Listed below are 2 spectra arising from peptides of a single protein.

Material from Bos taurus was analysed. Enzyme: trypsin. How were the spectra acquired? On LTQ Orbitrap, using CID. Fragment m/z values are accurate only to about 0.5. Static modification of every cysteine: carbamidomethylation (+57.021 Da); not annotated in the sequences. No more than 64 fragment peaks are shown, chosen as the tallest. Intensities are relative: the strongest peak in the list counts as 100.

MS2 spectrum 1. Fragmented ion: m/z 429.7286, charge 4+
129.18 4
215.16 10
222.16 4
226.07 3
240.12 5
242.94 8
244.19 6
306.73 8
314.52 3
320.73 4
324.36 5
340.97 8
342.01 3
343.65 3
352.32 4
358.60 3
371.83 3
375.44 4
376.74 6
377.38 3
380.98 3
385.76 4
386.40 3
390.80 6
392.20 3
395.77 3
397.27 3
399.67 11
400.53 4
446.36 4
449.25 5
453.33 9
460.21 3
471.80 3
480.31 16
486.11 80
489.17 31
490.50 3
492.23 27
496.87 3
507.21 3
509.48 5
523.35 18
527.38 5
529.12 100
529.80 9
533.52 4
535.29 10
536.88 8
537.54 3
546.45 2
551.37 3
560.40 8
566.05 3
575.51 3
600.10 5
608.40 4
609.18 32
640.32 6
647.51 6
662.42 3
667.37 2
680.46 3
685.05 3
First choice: LEEKPTISDKEAMPK, firm
Annotation: y11²⁺ = 609.18 | y13³⁺ = 492.23 | a2 = 215.16 | y14³⁺ = 535.29 | y8²⁺ = 453.33 | b2 = 242.94 | y2 = 244.19 | y4 = 446.36

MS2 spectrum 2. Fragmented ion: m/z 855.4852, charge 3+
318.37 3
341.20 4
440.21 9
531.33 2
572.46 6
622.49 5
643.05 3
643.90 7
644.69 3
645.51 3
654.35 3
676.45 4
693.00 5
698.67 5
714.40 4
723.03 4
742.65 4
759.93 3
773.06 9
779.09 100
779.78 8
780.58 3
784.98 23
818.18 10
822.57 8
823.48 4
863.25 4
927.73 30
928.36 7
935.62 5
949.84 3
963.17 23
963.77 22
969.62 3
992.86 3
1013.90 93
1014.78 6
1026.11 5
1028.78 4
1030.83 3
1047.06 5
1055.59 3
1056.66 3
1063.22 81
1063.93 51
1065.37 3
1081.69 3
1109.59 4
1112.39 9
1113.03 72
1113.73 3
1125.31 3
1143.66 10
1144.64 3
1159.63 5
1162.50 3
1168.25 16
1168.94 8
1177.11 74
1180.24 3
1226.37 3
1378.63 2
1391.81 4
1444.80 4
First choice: IVQVVTAEAVAVLKGEQEKEAQPK, firm
Annotation: y22-H2O³⁺ = 779.09 | y19²⁺ = 1013.90 | y20²⁺ = 1063.22 | y22²⁺ = 1177.11 | y21²⁺ = 1113.03 | y17²⁺ = 927.73 | y18²⁺ = 963.17 | y22³⁺ = 784.98 | y23³⁺ = 818.18 | y10 = 1143.66 | b4 = 440.21 | b8-H2O = 822.57 | y12²⁺ = 693.00 | b6-H2O = 622.49 | b3 = 341.20 | y13²⁺ = 742.65 | y16²⁺ = 863.25 | y10 13C = 1144.64 | y23²⁺ = 1226.37 | b11 = 1081.69

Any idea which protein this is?
Microtubule-associated protein (MAP2, F1MEW3).